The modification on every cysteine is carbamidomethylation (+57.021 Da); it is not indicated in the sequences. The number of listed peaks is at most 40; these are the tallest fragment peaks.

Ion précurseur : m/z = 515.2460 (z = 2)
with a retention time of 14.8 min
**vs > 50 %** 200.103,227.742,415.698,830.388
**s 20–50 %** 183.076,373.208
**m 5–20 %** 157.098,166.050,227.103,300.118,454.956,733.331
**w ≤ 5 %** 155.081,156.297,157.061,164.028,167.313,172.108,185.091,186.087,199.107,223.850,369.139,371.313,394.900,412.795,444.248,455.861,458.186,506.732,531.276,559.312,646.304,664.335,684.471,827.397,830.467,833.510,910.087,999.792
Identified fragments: y3 = 373.208, y4 = 444.248, y5 = 531.276, y6 = 646.304, y7 = 733.331, y8 = 830.388, y8^2+ = 415.698, b2 = 200.103, b2-NH3 = 183.076, a2 = 172.108, parent-NH3^2+ = 506.732, internal PS-CO = 157.098, internal PS = 185.091, internal PE-CO = 199.107, internal PE = 227.103, internal PSD = 300.118, internal PSDSA = 458.186
Suggested sequence: AQPSDSAPEK
Confidence: confident
Chemical formula: C42H68N12O18; Theoretical neutral mass: 1028.4775 Da; Precursor error: -0.0 ppm; Share of listed intensity explained: 68%; Backbone bonds with an ion: 6 of 9; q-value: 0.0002; Observed mass: 1028.477 Da

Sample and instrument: Peptides were generated by digestion with trypsin. These are HCD spectra.